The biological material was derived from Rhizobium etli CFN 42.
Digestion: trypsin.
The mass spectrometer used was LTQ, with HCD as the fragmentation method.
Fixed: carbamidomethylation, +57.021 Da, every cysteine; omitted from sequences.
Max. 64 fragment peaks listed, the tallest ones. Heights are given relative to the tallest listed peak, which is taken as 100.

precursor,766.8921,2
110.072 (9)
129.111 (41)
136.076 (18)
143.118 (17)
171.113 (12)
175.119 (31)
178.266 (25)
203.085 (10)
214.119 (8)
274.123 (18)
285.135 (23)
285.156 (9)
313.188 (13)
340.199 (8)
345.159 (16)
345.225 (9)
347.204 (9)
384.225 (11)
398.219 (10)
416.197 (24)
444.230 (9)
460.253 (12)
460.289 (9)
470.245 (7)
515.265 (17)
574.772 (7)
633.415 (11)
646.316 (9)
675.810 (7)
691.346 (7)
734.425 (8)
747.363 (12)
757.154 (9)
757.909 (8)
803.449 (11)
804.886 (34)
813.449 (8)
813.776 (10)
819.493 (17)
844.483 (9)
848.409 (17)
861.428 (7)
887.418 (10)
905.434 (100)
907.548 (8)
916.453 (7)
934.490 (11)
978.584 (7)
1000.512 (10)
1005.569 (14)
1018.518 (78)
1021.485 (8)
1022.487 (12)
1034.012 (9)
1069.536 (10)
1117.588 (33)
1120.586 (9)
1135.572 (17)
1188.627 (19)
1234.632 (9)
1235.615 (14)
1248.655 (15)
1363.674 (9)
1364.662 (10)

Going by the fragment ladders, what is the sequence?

The precursor ion (m/z 766.8921, charge 2+) has a neutral mass of 1531.770 Da.

y ions in order from the C-terminus, measured from water plus a proton (19.018):
y1 175.119: +156.101 = R
y3 345.225: +170.106 = a gap that could be A + V, or G + L/I
y4 460.253: +115.028 = D
y ion 646.316: +186.063 = a gap that could be W, or A + D, or E + G
y ion 747.363: +101.047 = T
y ion 848.409: +101.046 = T
y ion 905.434: +57.025 = G
y ion 1018.518: +113.084 = L/I
y ion 1117.588: +99.070 = V
y ion 1188.627: +71.039 = A
Last y -> MH+ (whole peptide): 344.15 = a stretch that the mass alone does not identify

Series: b; read from: N-terminus; start: a proton (1.007):
b2 203.085: +202.078 = a gap that could be A + M, or D + S, or T + T
b3 274.123: +71.038 = A
b4 345.159: +71.036 = A
b5 416.197: +71.038 = A
b6 515.265: +99.068 = V

That gives <202.078>AAAVLGTT<186.063>D<170.106>R; these steps do not settle the rest. Any L could be I.

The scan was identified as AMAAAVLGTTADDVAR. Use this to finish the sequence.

202.078 Da is AM, whose residues add up to 202.078.
186.063 Da is AD, whose residues add up to 186.064.
170.106 Da is VA, whose residues add up to 170.106.
The peptide's calculated mass is 1531.766 Da.

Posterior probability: 0.99
Assignments:
y9 905.434
y10 1018.518
y11 1117.588
y1 175.119
b5 416.197
y12 1188.627
b3 274.123
b6 515.265
int AV-28 143.118
y8 848.409
b4 345.159
int AAAV 313.188
int AV 171.113
y7 747.363
y4 460.253
b2 203.085
y9-18 887.418
y10-18 1000.512
y6 646.316
y3 345.225
int AAA 214.119